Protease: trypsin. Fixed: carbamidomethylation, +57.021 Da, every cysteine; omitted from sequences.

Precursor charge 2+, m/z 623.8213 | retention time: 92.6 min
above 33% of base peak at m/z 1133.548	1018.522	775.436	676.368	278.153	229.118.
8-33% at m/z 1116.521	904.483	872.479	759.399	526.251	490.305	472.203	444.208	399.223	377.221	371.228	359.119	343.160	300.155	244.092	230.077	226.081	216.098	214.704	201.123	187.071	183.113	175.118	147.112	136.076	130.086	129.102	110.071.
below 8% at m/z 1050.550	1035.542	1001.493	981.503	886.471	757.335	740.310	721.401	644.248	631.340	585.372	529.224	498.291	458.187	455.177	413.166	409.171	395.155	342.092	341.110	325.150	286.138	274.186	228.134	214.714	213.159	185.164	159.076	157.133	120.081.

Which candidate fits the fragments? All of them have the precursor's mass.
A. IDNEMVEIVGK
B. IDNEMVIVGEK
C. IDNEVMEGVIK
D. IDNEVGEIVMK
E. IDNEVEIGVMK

IDNEVGEIVMK, labeled D. b and y ions that find a matching peak: 8 for A, 8 for B, 9 for C, 13 for D and 11 for E.

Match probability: 0.99
Fragment annotation:
ion	m/z
y6	676.37
y7	775.44
y10	1133.55
y9	1018.52
b2	229.12
y2	278.15
y3	377.22
b3	343.16
a2	201.12
y1-H2O	129.10
int(NE)	244.09
y1	147.11
int(GEI)	300.16
int(DNE)	359.12
int(VGEI)	399.22
y4	490.31
b4	472.20
y1-NH3	130.09
int(NE-H2O)	226.08
int(NE-CO)	216.10
int(DN)	230.08
y8	904.48
y10-NH3	1116.52
int(GE)	187.07
a4	444.21
b7-NH3	740.31
int(EVG)	286.14
int(DNEV)	458.19
int(DNE-H2O)	341.11
int(GE-CO)	159.08
b3-H2O	325.15
int(IV-CO)	185.16
b4-NH3	455.18
b7	757.34
y9-NH3	1001.49
int(IV)	213.16
y8-H2O	886.47